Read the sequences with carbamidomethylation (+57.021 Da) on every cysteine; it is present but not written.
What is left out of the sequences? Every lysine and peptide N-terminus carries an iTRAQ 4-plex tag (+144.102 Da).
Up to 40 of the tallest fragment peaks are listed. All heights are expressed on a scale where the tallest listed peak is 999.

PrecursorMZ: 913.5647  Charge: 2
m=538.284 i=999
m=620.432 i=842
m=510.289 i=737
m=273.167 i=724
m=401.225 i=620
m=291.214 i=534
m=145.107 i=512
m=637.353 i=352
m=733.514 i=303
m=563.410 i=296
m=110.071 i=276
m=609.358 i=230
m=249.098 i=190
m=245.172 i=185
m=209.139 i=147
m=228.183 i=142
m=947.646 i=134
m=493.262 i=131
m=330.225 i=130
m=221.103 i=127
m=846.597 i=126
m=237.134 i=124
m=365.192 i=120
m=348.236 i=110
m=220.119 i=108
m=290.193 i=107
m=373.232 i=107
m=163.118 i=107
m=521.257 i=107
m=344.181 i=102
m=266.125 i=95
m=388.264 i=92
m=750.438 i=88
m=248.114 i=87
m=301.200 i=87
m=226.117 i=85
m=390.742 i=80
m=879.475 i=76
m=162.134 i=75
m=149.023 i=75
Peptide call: QQHVIETLIGKK (99%)
Molecular formula: C74[13C]9H144N21[15N]3O21
Error: -0.1 ppm
Intensity explained: 83%
Cleavages seen: 11 of 11
Protein match: T-complex protein 1 subunit epsilon (CCT5, P48643)
Taxon: Homo sapiens
Observed mass: 1825.115 Da
Residues whose order the peaks leave open: none
Fragment annotation: H immonium = 110.07, whole tag = 145.11, int HV-CO = 209.14, int HV = 237.13, a1 = 245.17, int QH = 266.13, b1 = 273.17, y1 = 291.21, int GK = 330.23, int IET = 344.18, int QHV = 365.19, a2 = 373.23, b2 = 401.23, a3 = 510.29, b3-NH3 = 521.26, b3 = 538.28, y2 = 563.41, a4 = 609.36, y3 = 620.43, b4 = 637.35, y4 = 733.51, b5 = 750.44, y5 = 846.60, b6 = 879.48, y6 = 947.65

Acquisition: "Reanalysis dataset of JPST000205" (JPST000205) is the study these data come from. Organism(s): Homo sapiens. Sample details: strain: HCT116; material: cells; health: colorectal cancer; itraq mix: metastatic clone (116, 117) vs non-metastatic parent clone (114, 115). The digestion used trypsin. For these measurements the instrument was LTQ Orbitrap Velos.